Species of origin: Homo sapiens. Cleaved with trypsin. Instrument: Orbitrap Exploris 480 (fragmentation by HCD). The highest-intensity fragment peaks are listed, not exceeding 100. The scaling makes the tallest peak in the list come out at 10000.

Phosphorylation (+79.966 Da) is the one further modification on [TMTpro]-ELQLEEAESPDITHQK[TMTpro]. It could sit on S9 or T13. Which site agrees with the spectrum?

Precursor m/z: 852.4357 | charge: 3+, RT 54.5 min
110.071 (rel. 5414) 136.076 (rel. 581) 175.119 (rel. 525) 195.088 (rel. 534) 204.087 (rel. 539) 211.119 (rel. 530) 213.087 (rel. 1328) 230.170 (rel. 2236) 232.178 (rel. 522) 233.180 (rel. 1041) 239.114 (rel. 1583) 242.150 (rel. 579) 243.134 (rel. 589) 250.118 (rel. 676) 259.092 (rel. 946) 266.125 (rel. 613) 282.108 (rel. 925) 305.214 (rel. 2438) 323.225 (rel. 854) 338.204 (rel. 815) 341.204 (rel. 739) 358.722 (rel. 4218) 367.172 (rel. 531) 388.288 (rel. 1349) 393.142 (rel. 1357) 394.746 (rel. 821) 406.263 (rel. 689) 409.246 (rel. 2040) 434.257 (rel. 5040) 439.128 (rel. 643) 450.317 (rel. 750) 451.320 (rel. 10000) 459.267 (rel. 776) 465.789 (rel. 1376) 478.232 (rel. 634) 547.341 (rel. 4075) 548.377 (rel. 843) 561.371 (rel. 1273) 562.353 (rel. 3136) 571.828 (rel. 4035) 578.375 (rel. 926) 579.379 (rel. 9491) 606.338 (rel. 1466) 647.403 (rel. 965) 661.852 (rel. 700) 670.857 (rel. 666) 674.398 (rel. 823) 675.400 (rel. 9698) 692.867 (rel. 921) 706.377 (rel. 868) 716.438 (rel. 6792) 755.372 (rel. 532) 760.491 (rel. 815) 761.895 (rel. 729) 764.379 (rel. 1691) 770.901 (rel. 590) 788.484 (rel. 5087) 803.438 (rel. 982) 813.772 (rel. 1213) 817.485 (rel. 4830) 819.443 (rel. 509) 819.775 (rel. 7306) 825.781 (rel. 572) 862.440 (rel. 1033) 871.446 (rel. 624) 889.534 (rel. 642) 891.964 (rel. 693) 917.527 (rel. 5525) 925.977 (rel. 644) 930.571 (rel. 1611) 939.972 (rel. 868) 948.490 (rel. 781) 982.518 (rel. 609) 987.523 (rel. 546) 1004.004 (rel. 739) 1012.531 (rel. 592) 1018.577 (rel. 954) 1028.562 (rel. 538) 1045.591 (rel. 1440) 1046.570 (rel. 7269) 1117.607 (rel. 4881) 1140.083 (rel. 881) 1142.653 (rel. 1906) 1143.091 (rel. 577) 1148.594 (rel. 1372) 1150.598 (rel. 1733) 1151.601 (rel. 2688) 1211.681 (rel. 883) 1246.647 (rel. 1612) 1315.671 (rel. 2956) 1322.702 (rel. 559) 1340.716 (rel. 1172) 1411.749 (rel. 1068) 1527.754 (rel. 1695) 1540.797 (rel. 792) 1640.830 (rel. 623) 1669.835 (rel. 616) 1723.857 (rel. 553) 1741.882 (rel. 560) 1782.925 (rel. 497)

S9 bears the modification, and the peptide is [TMTpro]-ELQLEEAES[Phospho]PDITHQK[TMTpro]. The site that agrees with y4 2+ at 409.246, y7 2+ at 571.828 and y4 at 817.485 is S9 and not T13.

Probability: 0.99
Labelled peaks: 451.320 -> y1 +K[TMTpro] | 579.379 -> y2 +Q | 716.438 -> y3 +H | 358.722 -> y3 2+ | 817.485 -> y4 +T | 409.246 -> y4 2+ | 930.571 -> y5 +I | 465.789 -> y5 2+ | 1045.591 -> y6 +D | 1142.653 -> y7 +P | 571.828 -> y7 2+ | 755.372 -> y10 2+ +AES[Phospho] | 434.257 -> b1 +[TMTpro]-E | 547.341 -> b2 +L | 675.400 -> b3 +Q | 788.484 -> b4 +L | 917.527 -> b5 +E | 1046.570 -> b6 +E | 1117.607 -> b7 +A | 1246.647 -> b8 +E | 561.371 -> y2-H2O | 562.353 -> y2-NH3 | 1211.681 -> y8-H3PO4 | 606.338 -> y8-H3PO4 2+ | 1340.716 -> y9-H3PO4 | 670.857 -> y9-H3PO4 2+ | 1411.749 -> y10-H3PO4 | 706.377 -> y10-H3PO4 2+ | 1540.797 -> y11-H3PO4 | 770.901 -> y11-H3PO4 2+ | 1669.835 -> y12-H3PO4 | 1782.925 -> y13-H3PO4 | 891.964 -> y13-H3PO4 2+ | 1012.531 -> y15-H3PO4 2+ | 1028.562 -> b6-H2O | 1315.671 -> b9-H3PO4 | 1527.754 -> b11-H3PO4 | 1640.830 -> b12-H3PO4 | 1741.882 -> b13-H3PO4 | 939.972 -> b14-H3PO4 2+ | 1004.004 -> b15-H3PO4 2+ | 406.263 -> a1 | 647.403 -> a3 | 760.491 -> a4 | 889.534 -> a5 | 1018.577 -> a6 | 819.775 -> prec-H3PO4 3+ | 211.119 -> internal TH-CO | 213.087 -> internal PD | 239.114 -> internal TH | 242.150 -> internal LQ | 243.134 -> internal LE | 259.092 -> internal EE | 266.125 -> internal HQ | 367.172 -> internal THQ | 110.071 -> Imm-H | 305.214 -> tag ion